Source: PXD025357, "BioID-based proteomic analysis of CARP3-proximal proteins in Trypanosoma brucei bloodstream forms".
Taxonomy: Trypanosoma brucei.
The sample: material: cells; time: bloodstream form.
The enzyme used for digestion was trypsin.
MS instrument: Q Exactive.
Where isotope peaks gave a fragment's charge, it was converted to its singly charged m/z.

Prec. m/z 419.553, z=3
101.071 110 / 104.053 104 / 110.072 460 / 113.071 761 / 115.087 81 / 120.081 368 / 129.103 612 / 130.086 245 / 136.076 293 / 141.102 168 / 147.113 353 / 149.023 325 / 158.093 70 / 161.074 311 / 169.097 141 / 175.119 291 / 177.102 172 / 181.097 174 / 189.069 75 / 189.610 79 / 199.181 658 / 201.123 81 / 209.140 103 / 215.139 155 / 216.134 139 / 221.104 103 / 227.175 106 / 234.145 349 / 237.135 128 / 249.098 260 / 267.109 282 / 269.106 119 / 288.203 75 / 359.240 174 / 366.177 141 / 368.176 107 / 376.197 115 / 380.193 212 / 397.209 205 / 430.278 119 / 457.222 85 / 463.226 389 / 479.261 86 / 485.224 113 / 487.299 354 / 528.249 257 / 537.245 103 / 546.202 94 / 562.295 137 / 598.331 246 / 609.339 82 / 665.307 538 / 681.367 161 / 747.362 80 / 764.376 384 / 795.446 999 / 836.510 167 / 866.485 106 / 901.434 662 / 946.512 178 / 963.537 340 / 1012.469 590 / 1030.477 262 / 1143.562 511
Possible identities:
#1 LLEHVHMYSK - 99%
Cleavages seen: 9 of 9; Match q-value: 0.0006; Species: Trypanosoma brucei; Measured neutral mass: 1255.637 Da
Labelled peaks: M immonium at 104.053; H immonium at 110.072; y1-H2O at 129.103; y1-NH3 at 130.086; Y immonium at 136.076; y1 at 147.113; a2 at 199.181; y2-H2O at 216.134; b2 at 227.175; y2 at 234.145; int EHV at 366.177; int VHM at 368.176; int LEH at 380.193; y3 at 397.209; int LEHV at 479.261; y4 at 528.249; y5 at 665.307; y6 at 764.376; y7 at 901.434; y8-H2O at 1012.469; y8 at 1030.477; y9 at 1143.562